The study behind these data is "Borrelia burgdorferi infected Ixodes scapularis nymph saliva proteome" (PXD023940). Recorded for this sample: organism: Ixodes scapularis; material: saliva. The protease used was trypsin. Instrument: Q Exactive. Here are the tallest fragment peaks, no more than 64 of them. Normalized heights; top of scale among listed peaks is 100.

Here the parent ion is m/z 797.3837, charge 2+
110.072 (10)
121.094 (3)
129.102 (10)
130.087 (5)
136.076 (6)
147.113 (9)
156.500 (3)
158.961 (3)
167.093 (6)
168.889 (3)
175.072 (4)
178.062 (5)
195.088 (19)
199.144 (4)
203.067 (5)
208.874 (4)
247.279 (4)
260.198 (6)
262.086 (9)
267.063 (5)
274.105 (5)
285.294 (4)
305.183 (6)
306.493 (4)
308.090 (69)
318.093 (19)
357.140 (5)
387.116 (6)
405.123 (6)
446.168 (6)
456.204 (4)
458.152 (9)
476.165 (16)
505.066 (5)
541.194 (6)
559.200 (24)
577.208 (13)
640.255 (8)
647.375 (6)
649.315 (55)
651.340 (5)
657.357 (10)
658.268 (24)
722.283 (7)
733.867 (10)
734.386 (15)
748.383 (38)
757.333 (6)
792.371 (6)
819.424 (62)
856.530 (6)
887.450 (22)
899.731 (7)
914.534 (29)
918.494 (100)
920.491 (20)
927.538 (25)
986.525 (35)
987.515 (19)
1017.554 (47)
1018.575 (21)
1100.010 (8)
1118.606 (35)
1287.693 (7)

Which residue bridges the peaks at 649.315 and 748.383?
Peak-to-peak difference 99.068; matches valine (V), residue mass 99.068.

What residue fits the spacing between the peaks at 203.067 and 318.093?
Peak-to-peak difference 115.026; matches aspartate (D), residue mass 115.027.

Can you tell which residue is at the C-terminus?
The residue is lysine (K).

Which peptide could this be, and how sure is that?
SDDSATVVAVSEQASK
Confidence: very strong

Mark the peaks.
147.113 y1, 305.183 y3, 649.315 y6, 748.383 y7, 819.424 y8, 918.494 y9, 1017.554 y10, 1118.606 y11, 203.067 b2, 318.093 b3, 405.123 b4, 476.165 b5, 577.208 b6, 129.102 y1-H2O, 130.087 y1-NH3, 387.116 b4-H2O, 458.152 b5-H2O, 559.200 b6-H2O, 658.268 b7-H2O, 757.333 b8-H2O, 175.072 a2, 199.144 internal VV, 274.105 internal DSA

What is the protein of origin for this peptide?
Uncharacterized protein (IscW_ISCW001939, B7P7K5, Ixodes scapularis), residues 39 to 54.